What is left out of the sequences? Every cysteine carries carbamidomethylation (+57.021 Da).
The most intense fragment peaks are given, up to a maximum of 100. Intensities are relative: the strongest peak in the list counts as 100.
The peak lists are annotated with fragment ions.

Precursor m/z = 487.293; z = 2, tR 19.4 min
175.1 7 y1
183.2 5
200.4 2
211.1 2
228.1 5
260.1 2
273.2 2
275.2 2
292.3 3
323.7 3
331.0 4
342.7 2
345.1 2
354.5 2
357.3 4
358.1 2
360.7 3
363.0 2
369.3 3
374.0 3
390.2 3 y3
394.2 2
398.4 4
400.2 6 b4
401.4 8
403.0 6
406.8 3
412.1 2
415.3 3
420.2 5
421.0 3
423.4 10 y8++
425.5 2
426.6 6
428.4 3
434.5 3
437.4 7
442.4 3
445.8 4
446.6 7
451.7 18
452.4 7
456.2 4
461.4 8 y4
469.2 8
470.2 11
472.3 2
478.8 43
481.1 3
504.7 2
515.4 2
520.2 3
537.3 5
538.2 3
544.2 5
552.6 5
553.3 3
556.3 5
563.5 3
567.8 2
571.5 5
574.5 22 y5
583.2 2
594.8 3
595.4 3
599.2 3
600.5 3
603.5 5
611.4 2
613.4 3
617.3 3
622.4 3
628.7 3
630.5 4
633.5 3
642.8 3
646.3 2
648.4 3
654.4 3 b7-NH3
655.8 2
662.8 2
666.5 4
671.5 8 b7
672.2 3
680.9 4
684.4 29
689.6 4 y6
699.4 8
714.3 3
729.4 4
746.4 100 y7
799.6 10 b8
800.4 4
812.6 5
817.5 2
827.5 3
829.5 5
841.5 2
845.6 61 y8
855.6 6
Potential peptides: {"KVGDIASKR": "very strong"}
Modifications: none
Chemical formula: C41H76N14O13
Calculated mass: 972.5716 Da
Explained intensity: 38%
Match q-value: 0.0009
Measured neutral mass: 972.571 Da

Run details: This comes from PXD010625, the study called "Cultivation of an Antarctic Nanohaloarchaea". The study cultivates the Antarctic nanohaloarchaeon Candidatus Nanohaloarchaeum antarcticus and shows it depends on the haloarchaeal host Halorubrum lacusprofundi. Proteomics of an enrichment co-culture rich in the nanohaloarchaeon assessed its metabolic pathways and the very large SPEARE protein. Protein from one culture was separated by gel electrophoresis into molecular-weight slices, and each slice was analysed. Experimental condition: run type: fraction series; organism: Candidatus Nanohaloarchaeum antarcticus with Halorubrum lacusprofundi (enrichment co-culture); material: cells (whole cell protein extract); extract: SDS-PAGE gel slice, in-gel trypsin digest; fraction: gel slice below 52 kDa. Protease for the digest: trypsin. Instrument | Orbitrap Fusion Lumos. Fragment tolerance: 0.5 m/z.